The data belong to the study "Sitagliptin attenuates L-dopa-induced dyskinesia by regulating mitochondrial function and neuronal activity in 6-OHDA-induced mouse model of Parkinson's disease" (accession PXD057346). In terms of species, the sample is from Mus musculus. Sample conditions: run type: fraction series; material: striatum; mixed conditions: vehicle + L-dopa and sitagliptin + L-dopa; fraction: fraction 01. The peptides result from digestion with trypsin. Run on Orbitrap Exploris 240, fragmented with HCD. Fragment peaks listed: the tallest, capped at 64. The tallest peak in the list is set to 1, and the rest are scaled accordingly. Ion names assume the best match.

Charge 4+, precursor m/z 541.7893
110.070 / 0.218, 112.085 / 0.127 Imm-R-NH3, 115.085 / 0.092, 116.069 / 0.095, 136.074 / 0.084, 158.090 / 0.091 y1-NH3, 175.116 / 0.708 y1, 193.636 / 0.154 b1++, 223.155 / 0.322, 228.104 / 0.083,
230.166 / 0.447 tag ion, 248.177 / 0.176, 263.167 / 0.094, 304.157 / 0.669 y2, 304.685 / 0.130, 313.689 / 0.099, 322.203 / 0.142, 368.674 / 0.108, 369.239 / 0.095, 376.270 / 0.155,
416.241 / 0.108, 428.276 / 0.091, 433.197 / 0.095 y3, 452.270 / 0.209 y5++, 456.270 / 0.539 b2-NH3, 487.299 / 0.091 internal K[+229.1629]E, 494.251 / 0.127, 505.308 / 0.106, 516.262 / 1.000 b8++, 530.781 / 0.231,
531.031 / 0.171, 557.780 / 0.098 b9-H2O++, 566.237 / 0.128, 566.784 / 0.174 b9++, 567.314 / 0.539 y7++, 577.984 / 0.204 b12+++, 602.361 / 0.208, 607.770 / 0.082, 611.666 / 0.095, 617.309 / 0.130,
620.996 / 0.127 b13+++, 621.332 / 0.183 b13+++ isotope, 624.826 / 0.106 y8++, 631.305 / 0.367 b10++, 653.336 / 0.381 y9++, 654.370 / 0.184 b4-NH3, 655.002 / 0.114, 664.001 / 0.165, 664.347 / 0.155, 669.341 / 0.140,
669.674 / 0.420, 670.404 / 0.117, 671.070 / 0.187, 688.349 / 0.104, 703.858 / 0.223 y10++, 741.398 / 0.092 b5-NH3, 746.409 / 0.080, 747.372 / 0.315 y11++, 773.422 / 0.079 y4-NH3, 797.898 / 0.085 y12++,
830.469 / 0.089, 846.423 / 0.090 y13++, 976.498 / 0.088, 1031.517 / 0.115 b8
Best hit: [+229.1629]-RSPTSTGDTELK[+229.1629]EER
Chance of being right: 0.99
Modifications: a TMT 6/10/11-plex tag on the N-terminus and a TMT 6/10/11-plex tag on K12 | Chemical formula: C84[13C]8H156N24[15N]2O33 | Theoretical neutral mass: 2163.1537 Da | Mass error: -11.8 ppm | Matched intensity: 60% | Bond coverage: 13 of 14 | From protein: MAP/microtubule affinity-regulating kinase 4 (Mark4, Q8CIP4) | Measured neutral mass: 2163.128 Da | Residues whose order the peaks leave open: L11-K12